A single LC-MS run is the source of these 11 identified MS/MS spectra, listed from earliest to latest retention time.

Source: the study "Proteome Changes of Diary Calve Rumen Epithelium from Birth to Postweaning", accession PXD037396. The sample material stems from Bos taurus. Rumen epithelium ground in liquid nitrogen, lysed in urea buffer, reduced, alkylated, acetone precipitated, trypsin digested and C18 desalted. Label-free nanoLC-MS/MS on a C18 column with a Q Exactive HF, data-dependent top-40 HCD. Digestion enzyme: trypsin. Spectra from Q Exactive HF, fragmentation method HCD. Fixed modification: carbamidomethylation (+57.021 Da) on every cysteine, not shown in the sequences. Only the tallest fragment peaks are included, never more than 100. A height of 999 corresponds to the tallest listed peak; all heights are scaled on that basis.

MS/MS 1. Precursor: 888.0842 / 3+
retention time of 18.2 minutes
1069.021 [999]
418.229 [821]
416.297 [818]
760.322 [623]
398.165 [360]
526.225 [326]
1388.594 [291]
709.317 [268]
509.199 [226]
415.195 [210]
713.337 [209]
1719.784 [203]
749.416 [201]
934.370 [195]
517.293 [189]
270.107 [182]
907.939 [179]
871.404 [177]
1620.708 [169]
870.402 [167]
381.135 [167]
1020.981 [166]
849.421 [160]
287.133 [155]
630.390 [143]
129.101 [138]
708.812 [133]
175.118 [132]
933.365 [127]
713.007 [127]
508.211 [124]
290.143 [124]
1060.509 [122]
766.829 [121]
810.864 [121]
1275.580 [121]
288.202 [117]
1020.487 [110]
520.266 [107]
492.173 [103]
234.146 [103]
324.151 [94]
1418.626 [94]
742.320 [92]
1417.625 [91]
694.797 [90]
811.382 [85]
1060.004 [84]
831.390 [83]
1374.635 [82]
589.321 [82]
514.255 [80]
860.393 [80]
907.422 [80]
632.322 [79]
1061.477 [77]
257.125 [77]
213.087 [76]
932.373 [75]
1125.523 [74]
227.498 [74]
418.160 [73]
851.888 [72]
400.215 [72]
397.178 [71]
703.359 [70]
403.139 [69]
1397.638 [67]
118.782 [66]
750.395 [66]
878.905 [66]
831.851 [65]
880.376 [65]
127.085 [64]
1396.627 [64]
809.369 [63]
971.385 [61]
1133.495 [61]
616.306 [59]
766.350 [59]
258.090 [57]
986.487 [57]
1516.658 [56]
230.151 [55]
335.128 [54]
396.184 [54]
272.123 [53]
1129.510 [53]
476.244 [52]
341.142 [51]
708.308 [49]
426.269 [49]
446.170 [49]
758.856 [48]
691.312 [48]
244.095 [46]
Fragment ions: 127.085 is a2, 129.101 is y1-H2O, 234.146 is y2, 270.107 is b3, 272.123 is int. PSS, 341.142 is int. PDQ, 381.135 is b4-NH3, 398.165 is b4, 400.215 is y4-H2O, 418.229 is y4, 426.269 is int. PVTK, 508.211 is b5-H2O, 509.199 is b5-NH3, 517.293 is y5, 526.225 is b5, 632.322 is y6, 694.797 is y13++, 703.359 is y7, 758.856 is y14++, 766.350 is b14++, 809.369 is y15++, 1020.487 is y19++, 1020.981 is y19++ isotope, 1060.004 is y20-H2O++, 1060.509 is y10, 1069.021 is y20++, 1129.510 is b11-NH3, 1388.594 is y13
Peptide call: GPDQQPPEPVTKPCAENNADVPSSK
P(correct): 0.99

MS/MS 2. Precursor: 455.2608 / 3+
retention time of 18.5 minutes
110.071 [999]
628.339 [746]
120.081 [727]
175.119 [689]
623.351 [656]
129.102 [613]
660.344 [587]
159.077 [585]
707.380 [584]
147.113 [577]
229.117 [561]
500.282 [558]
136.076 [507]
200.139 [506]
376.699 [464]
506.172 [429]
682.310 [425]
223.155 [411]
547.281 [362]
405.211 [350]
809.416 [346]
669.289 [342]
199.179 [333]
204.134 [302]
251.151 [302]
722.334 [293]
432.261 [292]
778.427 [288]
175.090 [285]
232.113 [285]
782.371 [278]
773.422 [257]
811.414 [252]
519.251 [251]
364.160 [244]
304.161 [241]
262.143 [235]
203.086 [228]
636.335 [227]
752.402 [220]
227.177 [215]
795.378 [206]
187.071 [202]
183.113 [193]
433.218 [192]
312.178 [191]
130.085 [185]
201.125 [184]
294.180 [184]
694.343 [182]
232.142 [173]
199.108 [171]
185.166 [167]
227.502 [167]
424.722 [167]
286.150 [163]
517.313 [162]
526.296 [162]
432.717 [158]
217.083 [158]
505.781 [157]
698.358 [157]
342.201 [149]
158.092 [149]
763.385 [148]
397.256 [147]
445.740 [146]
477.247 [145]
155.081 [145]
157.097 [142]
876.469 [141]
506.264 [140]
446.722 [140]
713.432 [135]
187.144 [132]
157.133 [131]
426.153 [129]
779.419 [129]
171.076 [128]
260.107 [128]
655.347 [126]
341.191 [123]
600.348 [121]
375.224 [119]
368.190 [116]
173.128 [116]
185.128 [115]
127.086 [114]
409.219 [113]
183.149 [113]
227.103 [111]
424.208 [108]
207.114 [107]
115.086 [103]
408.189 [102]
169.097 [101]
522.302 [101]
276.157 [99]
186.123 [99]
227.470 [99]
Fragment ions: 110.071 is imm H, 129.102 is y1-H2O, 130.085 is y1-NH3, 147.113 is y1, 186.123 is b3++, 312.178 is y5++, 397.256 is y3, 500.282 is b4, 526.296 is y4, 600.348 is a5, 623.351 is y5, 628.339 is b5
Peptide call: TRLEQLPEHIK
P(correct): 0.99

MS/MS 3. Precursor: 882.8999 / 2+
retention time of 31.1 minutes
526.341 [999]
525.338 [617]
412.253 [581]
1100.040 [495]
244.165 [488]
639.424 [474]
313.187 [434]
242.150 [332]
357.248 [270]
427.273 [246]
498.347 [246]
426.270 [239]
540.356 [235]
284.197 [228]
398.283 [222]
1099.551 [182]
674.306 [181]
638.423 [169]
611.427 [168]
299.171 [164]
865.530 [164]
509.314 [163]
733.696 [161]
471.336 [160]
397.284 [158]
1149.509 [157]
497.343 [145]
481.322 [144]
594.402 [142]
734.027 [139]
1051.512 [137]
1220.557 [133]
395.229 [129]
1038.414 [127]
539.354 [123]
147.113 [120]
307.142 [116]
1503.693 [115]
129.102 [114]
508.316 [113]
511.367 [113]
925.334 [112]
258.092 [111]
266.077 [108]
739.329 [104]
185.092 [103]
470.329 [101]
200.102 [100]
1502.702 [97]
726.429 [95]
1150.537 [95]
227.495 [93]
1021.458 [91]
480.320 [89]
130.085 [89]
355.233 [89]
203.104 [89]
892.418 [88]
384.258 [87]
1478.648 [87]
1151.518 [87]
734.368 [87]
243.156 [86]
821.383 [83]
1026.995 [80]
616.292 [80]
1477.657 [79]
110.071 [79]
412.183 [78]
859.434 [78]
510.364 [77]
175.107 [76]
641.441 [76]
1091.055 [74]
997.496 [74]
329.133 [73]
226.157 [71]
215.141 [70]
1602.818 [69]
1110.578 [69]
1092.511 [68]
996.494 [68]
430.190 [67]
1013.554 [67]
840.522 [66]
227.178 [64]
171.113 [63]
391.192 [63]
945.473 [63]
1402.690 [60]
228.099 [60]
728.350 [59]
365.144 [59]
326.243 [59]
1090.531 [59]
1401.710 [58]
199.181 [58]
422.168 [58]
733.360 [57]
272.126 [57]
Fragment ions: 391.192 is y3, 674.306 is y6, 739.329 is y14++, 821.383 is y7, 892.418 is y8, 1021.458 is y9, 1092.511 is y10, 1149.509 is y11, 1220.557 is y12, 1477.657 is y14, 1478.648 is y14 isotope
Peptide call: SSLPCAGAEAFPADSER
P(correct): 0.90

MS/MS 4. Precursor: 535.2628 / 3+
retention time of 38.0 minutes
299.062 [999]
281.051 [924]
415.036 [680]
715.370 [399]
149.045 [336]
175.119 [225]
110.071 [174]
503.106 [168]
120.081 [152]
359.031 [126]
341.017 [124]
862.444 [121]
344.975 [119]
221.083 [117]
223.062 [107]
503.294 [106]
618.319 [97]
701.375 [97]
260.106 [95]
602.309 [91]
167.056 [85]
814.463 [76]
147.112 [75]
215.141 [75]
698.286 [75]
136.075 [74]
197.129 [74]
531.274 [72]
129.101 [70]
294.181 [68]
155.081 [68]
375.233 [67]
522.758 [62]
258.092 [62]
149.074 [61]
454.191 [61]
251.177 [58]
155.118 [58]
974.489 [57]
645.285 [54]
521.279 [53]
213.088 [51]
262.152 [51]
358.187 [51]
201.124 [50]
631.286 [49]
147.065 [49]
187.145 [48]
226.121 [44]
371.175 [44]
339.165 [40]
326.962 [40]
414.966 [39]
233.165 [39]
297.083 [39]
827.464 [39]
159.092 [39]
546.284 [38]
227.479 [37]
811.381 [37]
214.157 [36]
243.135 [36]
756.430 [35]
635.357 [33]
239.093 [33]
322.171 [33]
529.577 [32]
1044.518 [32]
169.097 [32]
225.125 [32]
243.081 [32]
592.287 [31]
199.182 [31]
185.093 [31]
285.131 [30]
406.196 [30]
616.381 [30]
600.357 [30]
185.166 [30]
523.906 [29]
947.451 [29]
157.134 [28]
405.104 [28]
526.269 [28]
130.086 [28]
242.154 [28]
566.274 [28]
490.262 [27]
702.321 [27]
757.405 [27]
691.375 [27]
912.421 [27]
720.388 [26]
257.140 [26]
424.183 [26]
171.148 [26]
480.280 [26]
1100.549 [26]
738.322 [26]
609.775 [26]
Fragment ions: 110.071 is imm H, 120.081 is imm F, 175.119 is y1, 243.081 is b2-NH3, 260.106 is b2, 358.187 is y7++, 490.262 is y4, 618.319 is y6, 715.370 is y7, 862.444 is y8, 1100.549 is y10
Peptide call: MQIMTHFPGAISDR
P(correct): 0.99

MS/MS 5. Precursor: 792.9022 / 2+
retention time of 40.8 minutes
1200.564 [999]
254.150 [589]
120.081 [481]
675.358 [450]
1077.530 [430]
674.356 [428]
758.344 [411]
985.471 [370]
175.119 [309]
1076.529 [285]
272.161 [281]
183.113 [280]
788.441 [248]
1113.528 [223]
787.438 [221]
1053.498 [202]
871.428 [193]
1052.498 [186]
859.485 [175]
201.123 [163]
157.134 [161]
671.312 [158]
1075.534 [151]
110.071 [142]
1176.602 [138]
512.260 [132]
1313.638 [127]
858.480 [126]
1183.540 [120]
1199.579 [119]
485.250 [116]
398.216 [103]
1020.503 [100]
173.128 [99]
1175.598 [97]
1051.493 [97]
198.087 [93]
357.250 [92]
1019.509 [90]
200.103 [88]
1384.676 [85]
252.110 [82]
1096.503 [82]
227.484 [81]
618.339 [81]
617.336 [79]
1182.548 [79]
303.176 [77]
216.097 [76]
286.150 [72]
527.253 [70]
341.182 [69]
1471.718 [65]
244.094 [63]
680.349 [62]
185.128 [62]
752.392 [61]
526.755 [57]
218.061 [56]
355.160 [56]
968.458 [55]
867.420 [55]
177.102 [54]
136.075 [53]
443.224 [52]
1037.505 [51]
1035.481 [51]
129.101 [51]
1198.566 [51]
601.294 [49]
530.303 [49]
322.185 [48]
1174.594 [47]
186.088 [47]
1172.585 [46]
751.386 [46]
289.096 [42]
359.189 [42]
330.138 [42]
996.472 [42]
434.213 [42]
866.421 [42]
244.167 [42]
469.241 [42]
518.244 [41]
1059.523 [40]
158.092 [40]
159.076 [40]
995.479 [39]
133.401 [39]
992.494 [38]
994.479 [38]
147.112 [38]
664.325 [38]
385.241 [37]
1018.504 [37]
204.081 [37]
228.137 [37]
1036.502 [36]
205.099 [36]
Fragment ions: 120.081 is imm F, 136.075 is imm Y, 157.134 is int. AI-CO, 158.092 is y1-NH3, 159.076 is int. SA, 173.128 is a2, 175.119 is y1, 183.113 is b2-H2O, 185.128 is int. AI, 198.087 is int. SQ-H2O, 201.123 is b2, 216.097 is int. SQ, 244.167 is a3, 254.150 is b3-H2O, 272.161 is b3, 322.185 is y2, 330.138 is int. SQN, 357.250 is a4, 359.189 is int. SAIS, 385.241 is b4, 443.224 is int. ISQN, 485.250 is y3, 671.312 is y5, 758.344 is y6, 871.428 is y7, 985.471 is y8, 1096.503 is y9-NH3, 1113.528 is y9, 1182.548 is y10-H2O, 1183.540 is y10-NH3, 1200.564 is y10, 1313.638 is y11, 1384.676 is y12, 1471.718 is y13
Peptide call: ISAISQNLSGEYFR
P(correct): 0.99
Probable co-eluting peptide: FLHNPAADQGFVGCALGSNIQR (3+, m/z 791.39): 303.176 is y2, 398.216 is b3, 512.260 is b4, 530.303 is y4, 617.336 is y5, 674.356 is y6, 680.349 is b6, 751.386 is b7, 787.438 is y7, 858.480 is y8, 1018.504 is y9, 1051.493 is b10, 1075.534 is y10, 1174.594 is y11, 1198.566 is b11

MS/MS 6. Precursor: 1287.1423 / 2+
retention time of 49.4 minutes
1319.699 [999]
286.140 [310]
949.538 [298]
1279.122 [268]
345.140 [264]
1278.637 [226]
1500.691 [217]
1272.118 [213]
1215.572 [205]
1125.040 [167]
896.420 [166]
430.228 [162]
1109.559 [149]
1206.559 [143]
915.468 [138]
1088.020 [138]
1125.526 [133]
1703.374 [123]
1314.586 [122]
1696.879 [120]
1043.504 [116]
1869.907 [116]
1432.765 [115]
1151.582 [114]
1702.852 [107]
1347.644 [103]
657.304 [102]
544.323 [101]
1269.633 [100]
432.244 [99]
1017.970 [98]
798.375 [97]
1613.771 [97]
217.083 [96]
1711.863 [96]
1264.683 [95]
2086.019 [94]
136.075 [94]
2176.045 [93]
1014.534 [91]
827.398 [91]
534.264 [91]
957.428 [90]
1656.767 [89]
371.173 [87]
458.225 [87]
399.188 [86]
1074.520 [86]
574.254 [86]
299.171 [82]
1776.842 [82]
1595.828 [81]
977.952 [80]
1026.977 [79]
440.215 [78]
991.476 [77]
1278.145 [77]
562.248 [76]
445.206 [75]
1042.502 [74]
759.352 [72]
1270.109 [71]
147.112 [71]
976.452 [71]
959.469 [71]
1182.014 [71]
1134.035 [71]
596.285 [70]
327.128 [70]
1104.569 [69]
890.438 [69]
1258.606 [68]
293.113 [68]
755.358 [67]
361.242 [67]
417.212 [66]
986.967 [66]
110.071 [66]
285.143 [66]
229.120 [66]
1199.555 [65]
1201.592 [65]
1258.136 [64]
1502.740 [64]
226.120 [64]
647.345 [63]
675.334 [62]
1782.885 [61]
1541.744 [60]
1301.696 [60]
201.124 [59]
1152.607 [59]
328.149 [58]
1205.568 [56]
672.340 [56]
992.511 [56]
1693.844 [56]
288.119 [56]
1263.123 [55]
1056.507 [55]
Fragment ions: 110.071 is imm H, 136.075 is imm Y, 147.112 is y1, 299.171 is b3, 445.206 is b4-NH3, 544.323 is y4, 574.254 is b5-NH3, 827.398 is y7-NH3, 915.468 is y8, 1014.534 is y9, 1151.582 is y10, 1205.568 is b22-NH3++, 1264.683 is y11, 1278.145 is prec-H2O++, 1278.637 is prec-NH3++, 1541.744 is b14-H2O, 1693.844 is y15-H2O, 1711.863 is y15, 1782.885 is y16, 1869.907 is y17
Peptide call: QGLYELSAGNFELHVAQGDHFIK
P(correct): 0.90

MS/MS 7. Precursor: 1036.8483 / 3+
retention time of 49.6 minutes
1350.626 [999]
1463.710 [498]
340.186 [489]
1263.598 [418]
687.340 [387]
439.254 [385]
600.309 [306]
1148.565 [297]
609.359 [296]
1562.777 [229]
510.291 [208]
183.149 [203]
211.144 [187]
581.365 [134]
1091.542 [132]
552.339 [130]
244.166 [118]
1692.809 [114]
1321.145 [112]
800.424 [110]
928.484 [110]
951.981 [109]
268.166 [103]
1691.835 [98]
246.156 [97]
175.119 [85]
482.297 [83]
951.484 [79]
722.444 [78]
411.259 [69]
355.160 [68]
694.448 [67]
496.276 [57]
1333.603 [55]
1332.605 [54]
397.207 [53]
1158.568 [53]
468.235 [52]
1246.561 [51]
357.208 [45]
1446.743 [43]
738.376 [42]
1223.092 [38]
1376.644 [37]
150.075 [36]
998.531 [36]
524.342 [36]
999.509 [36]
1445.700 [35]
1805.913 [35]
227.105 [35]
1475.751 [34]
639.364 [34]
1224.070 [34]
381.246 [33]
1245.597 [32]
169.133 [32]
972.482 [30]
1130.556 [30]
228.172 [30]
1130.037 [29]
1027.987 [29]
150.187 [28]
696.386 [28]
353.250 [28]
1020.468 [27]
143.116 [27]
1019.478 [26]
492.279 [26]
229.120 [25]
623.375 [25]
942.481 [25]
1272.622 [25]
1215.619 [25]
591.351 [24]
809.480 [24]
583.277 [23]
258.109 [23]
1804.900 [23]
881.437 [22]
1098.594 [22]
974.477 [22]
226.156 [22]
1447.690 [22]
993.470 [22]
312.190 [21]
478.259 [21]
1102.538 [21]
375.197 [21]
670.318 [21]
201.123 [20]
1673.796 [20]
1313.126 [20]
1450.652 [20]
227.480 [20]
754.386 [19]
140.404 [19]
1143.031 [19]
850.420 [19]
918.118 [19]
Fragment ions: 183.149 is a2, 211.144 is b2, 226.156 is y2-H2O, 244.166 is y2, 312.190 is a3, 340.186 is b3, 355.160 is int. PEQ, 581.365 is y5-H2O, 850.420 is b8, 881.437 is y15++, 1158.568 is y21++, 1223.092 is y22++, 1246.561 is b23-H2O++, 1272.622 is y23++, 1321.145 is y24++, 1376.644 is b25++
Peptide call: LPEQPVEGPSEIADSSMTRPQEMLELPK
P(correct): 0.90

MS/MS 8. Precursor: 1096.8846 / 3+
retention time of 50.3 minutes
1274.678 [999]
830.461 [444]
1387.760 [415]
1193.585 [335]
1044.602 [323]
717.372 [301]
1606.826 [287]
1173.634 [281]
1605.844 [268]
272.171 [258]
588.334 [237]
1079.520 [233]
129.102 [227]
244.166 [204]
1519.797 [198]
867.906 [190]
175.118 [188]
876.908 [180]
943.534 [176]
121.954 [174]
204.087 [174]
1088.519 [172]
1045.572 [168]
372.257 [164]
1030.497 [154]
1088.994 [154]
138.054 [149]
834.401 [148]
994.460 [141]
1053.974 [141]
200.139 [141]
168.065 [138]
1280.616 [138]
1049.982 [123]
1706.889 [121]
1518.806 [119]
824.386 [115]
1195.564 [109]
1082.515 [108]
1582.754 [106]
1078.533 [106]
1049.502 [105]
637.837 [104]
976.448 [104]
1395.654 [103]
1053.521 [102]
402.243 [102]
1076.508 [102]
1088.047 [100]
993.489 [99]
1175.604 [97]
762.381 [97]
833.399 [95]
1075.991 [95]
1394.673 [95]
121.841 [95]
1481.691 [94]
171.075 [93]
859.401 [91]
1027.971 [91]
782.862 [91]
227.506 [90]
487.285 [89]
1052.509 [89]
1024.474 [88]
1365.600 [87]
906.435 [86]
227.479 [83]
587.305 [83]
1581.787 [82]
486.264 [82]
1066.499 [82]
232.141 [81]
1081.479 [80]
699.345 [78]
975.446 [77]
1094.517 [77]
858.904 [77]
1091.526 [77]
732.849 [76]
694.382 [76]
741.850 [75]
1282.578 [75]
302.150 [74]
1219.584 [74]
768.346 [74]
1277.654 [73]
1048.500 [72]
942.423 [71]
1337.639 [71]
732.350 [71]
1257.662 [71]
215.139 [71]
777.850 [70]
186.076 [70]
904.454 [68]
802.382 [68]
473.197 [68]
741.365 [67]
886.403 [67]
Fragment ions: 129.102 is y1-H2O, 200.139 is b2, 215.139 is int. IT, 244.166 is y2, 302.150 is int. PGF, 372.257 is y3, 487.285 is y4, 588.334 is y5, 637.837 is y11++, 694.382 is y12++, 717.372 is y6, 732.350 is b17-H2O++, 732.849 is b17-NH3++, 741.365 is b17++, 762.381 is b8, 782.862 is b18-H2O++, 802.382 is b9-NH3, 830.461 is y7, 833.399 is b19-H2O++, 876.908 is b20-H2O++, 904.454 is y16++, 906.435 is b10, 942.423 is b21-H2O++, 943.534 is y8, 975.446 is b11-H2O, 976.448 is b11-NH3, 993.489 is b11, 1030.497 is y31+++, 1044.602 is y9, 1048.500 is y20++, 1049.502 is b23-H2O++, 1049.982 is b23-NH3++, 1076.508 is b12-H2O, 1094.517 is b12, 1173.634 is y10, 1175.604 is b13-H2O, 1193.585 is b13, 1257.662 is y11-NH3, 1274.678 is y11, 1280.616 is b14, 1337.639 is b15, 1387.760 is y12, 1394.673 is b16, 1481.691 is b17, 1518.806 is y13, 1519.797 is y13 isotope, 1582.754 is b18, 1605.844 is y14, 1706.889 is y15
Peptide call: KAPGFGGFGSSTVSGGSTTSMITETIIETDKPK
P(correct): 0.99

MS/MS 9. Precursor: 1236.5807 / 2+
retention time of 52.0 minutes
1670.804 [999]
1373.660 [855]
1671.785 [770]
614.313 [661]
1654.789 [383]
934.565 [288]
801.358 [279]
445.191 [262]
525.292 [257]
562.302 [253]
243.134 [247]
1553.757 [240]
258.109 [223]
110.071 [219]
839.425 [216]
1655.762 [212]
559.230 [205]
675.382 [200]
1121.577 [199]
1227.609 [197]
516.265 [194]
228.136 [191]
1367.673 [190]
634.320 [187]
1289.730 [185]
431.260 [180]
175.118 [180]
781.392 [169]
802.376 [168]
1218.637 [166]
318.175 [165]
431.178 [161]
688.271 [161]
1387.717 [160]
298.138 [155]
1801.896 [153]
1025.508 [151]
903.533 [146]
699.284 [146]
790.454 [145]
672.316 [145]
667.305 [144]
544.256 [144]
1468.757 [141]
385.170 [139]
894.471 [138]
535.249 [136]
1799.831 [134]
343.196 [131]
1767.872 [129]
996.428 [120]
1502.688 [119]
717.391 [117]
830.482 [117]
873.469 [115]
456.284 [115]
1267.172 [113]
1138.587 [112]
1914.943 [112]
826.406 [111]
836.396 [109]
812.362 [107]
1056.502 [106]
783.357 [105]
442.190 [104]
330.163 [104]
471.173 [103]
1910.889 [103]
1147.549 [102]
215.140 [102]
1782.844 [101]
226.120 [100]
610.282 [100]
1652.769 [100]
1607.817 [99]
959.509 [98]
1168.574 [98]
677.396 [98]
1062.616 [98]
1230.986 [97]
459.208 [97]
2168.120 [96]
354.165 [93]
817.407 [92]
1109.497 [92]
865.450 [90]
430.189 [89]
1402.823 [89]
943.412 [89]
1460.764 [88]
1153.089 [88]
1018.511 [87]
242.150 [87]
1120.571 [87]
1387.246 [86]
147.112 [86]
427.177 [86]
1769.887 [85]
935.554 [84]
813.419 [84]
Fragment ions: 110.071 is imm H, 175.118 is y1, 525.292 is y4, 688.271 is b6-NH3, 826.406 is y7, 1025.508 is y9, 1120.571 is y10-H2O, 1121.577 is y10-NH3, 1138.587 is y10, 1367.673 is y12, 1553.757 is y13, 1654.789 is y14, 1767.872 is y15, 1914.943 is y16
Peptide call: AENNEFITWNDIQASVDHVNR
P(correct): 0.99
Probable co-eluting peptide: IESDVQEPAEPEEDLDIMLGNK (2+, m/z 1236.08): 147.112 is y1, 243.134 is b2, 318.175 is y3, 330.163 is b3, 431.260 is y4, 445.191 is b4, 544.256 is b5, 562.302 is y5, 672.316 is b6, 675.382 is y6, 801.358 is b7, 1373.660 is y12, 1799.831 is y16

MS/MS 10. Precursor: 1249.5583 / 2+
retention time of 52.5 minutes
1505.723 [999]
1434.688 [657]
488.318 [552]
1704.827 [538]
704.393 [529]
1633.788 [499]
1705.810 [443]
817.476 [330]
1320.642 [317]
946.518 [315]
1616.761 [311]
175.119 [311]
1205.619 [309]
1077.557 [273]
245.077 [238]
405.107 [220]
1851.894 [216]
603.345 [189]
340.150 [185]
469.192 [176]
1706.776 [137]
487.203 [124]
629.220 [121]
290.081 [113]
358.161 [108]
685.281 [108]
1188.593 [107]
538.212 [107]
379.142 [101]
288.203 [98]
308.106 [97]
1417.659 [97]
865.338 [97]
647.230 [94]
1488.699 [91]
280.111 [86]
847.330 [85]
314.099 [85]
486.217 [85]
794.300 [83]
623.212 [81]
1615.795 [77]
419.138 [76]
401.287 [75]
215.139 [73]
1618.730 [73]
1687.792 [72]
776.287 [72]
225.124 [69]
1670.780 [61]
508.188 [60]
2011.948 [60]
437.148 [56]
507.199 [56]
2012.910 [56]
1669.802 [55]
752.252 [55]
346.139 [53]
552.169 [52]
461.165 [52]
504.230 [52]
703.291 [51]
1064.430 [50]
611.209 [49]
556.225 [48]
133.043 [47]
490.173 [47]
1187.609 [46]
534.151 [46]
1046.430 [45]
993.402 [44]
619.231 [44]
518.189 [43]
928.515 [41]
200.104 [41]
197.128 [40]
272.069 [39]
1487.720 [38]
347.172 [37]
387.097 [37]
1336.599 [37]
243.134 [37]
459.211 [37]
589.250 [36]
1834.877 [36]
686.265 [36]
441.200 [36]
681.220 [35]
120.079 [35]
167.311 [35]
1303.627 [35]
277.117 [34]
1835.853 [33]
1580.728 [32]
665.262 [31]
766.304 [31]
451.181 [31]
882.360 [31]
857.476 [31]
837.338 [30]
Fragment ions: 120.079 is imm F, 133.043 is imm C(cam), 175.119 is y1, 200.104 is int. AQ, 215.139 is a2, 225.124 is b2-H2O, 243.134 is b2, 245.077 is int. DE, 272.069 is int. EC-H2O, 280.111 is int. CF-CO, 288.203 is y2, 290.081 is int. EC, 308.106 is int. CF, 340.150 is b3-H2O, 347.172 is int. FAQ, 358.161 is b3, 379.142 is int. CFA, 387.097 is int. DEC-H2O, 401.287 is y3, 405.107 is int. DEC, 419.138 is int. ECF-H2O, 437.148 is int. ECF, 459.211 is a4, 469.192 is b4-H2O, 487.203 is b4, 488.318 is y4, 507.199 is int. CFAQ, 508.188 is int. ECFA, 518.189 is int. LDEC, 603.345 is y5, 629.220 is b5-H2O, 647.230 is b5, 704.393 is y6, 766.304 is a6, 776.287 is b6-H2O, 794.300 is b6, 817.476 is y7, 837.338 is a7, 847.330 is b7-H2O, 865.338 is b7, 928.515 is y8-H2O, 946.518 is y8, 993.402 is b8, 1046.430 is b9-H2O, 1064.430 is b9, 1077.557 is y9, 1187.609 is y10-H2O, 1188.593 is y10-NH3, 1205.619 is y10, 1303.627 is y11-NH3, 1320.642 is y11, 1417.659 is y12-NH3, 1434.688 is y12, 1487.720 is y13-H2O, 1488.699 is y13-NH3, 1505.723 is y13, 1616.761 is y14-NH3, 1633.788 is y14, 1687.792 is y15-NH3, 1704.827 is y15, 1834.877 is y16-NH3, 1851.894 is y16
Peptide call: ELDECFAQANDQMEITDSLIR
P(correct): 0.99

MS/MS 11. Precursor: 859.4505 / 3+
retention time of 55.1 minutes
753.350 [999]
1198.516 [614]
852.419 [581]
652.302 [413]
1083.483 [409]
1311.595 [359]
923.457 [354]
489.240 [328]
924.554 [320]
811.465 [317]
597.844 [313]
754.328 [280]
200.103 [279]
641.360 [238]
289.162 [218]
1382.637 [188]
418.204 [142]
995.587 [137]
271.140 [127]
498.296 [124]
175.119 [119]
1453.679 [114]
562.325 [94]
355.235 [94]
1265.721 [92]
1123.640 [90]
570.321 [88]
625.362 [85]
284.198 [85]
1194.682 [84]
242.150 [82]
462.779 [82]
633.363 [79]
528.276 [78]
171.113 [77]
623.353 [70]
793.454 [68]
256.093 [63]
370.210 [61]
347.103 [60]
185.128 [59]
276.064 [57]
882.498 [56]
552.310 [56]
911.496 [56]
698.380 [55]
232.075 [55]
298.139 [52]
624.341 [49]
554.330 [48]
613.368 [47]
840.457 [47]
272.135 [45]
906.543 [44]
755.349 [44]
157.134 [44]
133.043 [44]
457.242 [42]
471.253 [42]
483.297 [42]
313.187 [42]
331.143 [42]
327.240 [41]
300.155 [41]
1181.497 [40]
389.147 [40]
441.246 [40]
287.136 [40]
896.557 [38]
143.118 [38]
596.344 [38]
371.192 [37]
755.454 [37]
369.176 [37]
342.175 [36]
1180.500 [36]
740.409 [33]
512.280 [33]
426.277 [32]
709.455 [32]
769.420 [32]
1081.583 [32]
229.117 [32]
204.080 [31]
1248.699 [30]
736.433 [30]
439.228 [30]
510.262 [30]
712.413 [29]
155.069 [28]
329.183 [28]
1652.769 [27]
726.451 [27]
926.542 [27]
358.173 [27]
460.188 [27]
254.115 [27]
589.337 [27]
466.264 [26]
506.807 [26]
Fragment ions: 133.043 is imm C(cam), 143.118 is a2, 157.134 is int. IA-CO, 171.113 is b2, 175.119 is y1, 185.128 is int. IA, 200.103 is int. QA, 204.080 is int. CA-CO, 229.117 is int. LD, 232.075 is int. CA, 242.150 is int. GIA, 271.140 is int. AQA, 272.135 is y2-NH3, 276.064 is int. DC, 284.198 is b3, 287.136 is int. ASQ, 289.162 is y2, 300.155 is int. ALD, 313.187 is int. QAL, 327.240 is a4, 329.183 is int. GIAS, 331.143 is int. CAV, 342.175 is int. AQAA, 347.103 is int. DCA, 355.235 is b4, 358.173 is int. ASQA, 370.210 is int. QALG, 371.192 is int. AALD, 389.147 is int. LDC, 418.204 is y3, 460.188 is int. ALDC, 489.240 is y4, 552.310 is b6-H2O, 570.321 is b6, 613.368 is a7, 623.353 is b7-H2O, 624.341 is b7-NH3, 641.360 is b7, 652.302 is y5, 736.433 is b8-H2O, 753.350 is y6, 793.454 is b9-H2O, 811.465 is b9, 852.419 is y7, 896.557 is a10, 906.543 is b10-H2O, 923.457 is y8, 924.554 is b10, 995.587 is b11, 1083.483 is y9, 1123.640 is b12, 1180.500 is y10-H2O, 1181.497 is y10-NH3, 1194.682 is b13, 1198.516 is y10, 1248.699 is b14-NH3, 1265.721 is b14, 1311.595 is y11, 1382.637 is y12, 1453.679 is y13, 1652.769 is y15
Peptide call: IGIASQALGIAQAALDCAVTYAENR
P(correct): 0.90